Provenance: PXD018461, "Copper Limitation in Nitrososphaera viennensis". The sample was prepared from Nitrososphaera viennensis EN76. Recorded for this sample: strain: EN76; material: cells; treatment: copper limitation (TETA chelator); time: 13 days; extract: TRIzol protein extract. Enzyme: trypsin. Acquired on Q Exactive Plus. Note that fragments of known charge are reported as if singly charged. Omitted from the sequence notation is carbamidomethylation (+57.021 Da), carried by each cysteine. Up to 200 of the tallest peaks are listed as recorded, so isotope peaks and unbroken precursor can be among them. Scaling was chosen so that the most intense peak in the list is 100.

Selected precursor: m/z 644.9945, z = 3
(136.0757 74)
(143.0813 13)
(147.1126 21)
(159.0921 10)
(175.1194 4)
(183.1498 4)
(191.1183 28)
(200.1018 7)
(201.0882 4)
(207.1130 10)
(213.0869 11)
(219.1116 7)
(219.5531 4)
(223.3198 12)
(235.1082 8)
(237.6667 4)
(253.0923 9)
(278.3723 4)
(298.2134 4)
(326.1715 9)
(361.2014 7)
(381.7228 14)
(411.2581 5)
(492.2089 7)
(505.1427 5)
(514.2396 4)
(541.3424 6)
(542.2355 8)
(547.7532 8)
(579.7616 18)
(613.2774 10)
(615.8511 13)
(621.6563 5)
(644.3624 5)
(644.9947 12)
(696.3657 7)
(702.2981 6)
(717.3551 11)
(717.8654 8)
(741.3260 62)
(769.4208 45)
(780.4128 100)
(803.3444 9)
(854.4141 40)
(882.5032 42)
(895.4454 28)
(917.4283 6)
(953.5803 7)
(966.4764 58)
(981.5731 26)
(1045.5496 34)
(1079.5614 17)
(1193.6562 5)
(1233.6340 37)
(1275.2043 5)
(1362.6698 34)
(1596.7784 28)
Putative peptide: AAFDHAQILADYRQWK (prob. 99%)
Modified residues: none
Chemical formula: C89H129N25O24
Monoisotopic mass: 1931.9642 Da
Error: -1.3 ppm
Intensity explained: 52%
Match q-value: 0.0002
Source protein: Putative NUDIX hydrolase (nudF, A0A060HFU6)
Neutral mass: 1931.962 Da
Residues the ladder does not order: F3-H5, Y12-W15
Annotation:
| m/z | ion |
|---|---|
| 147.1126 | y1 |
| 780.4128 | y5 |
| 895.4454 | y6 |
| 966.4764 | y7 |
| 1079.5614 | y8 |
| 143.0813 | b2 |
| 542.2355 | b5 |
| 613.2774 | b6 |
| 741.3260 | b7 |
| 854.4141 | b8 |
| 514.2396 | a5 |
| 644.9947 | prec+++ |
| 191.1183 | internal-AF-CO |
| 200.1018 | internal-AQ |
| 219.1116 | internal-AF |
| 253.0923 | internal-DH |
| 298.2134 | internal-ILA |
| 136.0757 | Imm-Y |
| 159.0921 | Imm-W |